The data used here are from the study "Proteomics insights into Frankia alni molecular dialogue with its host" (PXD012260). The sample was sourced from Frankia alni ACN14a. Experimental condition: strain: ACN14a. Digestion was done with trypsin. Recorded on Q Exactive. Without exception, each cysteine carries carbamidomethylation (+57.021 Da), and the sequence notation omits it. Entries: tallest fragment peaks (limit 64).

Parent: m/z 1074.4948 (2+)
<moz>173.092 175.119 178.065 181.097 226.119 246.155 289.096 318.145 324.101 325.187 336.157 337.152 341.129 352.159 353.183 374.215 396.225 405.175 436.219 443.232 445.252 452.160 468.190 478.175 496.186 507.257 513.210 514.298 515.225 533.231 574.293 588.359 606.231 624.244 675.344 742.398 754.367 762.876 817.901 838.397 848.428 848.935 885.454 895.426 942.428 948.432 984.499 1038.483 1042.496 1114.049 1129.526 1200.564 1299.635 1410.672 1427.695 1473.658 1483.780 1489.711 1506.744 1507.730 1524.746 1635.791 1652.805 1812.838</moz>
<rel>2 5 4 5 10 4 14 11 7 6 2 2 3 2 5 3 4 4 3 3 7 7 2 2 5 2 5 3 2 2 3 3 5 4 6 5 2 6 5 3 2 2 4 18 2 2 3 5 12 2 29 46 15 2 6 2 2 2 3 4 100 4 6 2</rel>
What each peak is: 173.092 (b2+), 175.119 (y1+), 226.119 (internal-QP), 246.155 (y2+), 289.096 (internal-CQ), 318.145 (b3-H2O+), 324.101 (internal-YC), 325.187 (internal-PQV), 336.157 (b3+), 374.215 (y3+), 396.225 (internal-PQVA), 445.252 (y4+), 452.160 (internal-YCQ), 468.190 (a4+), 478.175 (b4-H2O+), 496.186 (b4+), 574.293 (y5+), 606.231 (b5-H2O+), 624.244 (b5+), 675.344 (y6+), 754.367 (y14-NH3++), 762.876 (y14++), 817.901 (y15-H2O++), 895.426 (y8+), 948.432 (b8+), 1042.496 (y9+), 1129.526 (y10+), 1200.564 (y11+), 1299.635 (y12+), 1410.672 (y13-NH3+), 1427.695 (y13+), 1473.658 (b13+), 1506.744 (y14-H2O+), 1507.730 (y14-NH3+), 1524.746 (y14+), 1635.791 (y15-NH3+), 1652.805 (y15+), 1812.838 (y16+)
Candidates, best first:
1. ATYCQPQVASFGYTEAQAR - 99%
Mods: only the fixed ones; Chemical formula: C93H138N26O31S; Monoisotopic mass: 2146.9742 Da; Error: +0.4 ppm; Intensity explained: 82%; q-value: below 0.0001; From protein: Dihydrolipoyl dehydrogenase (lpd, Q0RJR2); Location: 334-352; Measured neutral mass: 2146.975 Da; Order not fixed by the main ion series: A1-T2, G12-Y13